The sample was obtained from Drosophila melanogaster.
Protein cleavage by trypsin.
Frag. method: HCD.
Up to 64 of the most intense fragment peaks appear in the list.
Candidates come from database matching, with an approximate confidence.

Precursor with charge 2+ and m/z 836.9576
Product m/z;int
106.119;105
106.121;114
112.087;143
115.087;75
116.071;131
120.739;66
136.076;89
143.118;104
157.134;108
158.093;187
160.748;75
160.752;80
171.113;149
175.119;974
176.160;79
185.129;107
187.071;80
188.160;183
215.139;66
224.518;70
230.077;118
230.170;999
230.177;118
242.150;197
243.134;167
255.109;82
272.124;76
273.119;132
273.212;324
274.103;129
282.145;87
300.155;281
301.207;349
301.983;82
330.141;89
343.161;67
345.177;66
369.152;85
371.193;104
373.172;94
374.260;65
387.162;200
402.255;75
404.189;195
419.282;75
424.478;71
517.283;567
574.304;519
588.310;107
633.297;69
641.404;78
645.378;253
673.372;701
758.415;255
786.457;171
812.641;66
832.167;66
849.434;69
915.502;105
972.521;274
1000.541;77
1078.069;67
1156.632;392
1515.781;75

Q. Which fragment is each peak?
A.
y1 +R: 175.119
y4 +GGD: 404.189
y6 +AI: 588.310
y8 +GI: 758.415
y10 +IE: 1000.541
b1 +[+229.1629]-A: 301.207
b2 +T: 402.255
b3 +D: 517.283
b4 +G: 574.304
b5 +V: 673.372
b6 +I: 786.457
b7 +E: 915.502
b8 +G: 972.521
b10 +IA: 1156.632
y1-NH3: 158.093
y2-NH3: 273.119
y3-NH3: 330.141
y4-NH3: 387.162
a1: 273.212
a2: 374.260
a5: 645.378
GI-CO internal: 143.118
IA-CO internal: 157.134
GI internal: 171.113
IA internal: 185.129
EG internal: 187.071
IE-CO internal: 215.139
GGD internal: 230.077
GIA internal: 242.150
IE internal: 243.134
DGV internal: 272.124
TDG internal: 274.103
IEG-H2O internal: 282.145
IEG internal: 300.155
IGGD internal: 343.161
EGIA internal: 371.193
TDGV internal: 373.172
imm(R-NH3): 112.087
intact tag: 230.170

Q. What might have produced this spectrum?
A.
  [+229.1629]-ATDGVIEGIAIGGDR	99%

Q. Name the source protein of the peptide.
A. ATP-citrate synthase (Q6AWP8), residues 689 to 703 (other genes whose proteins hold it: 1).

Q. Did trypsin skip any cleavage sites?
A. Zero.

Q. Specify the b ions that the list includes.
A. b1, b2, b3, b4, b5, b6, b7, b8 and b10.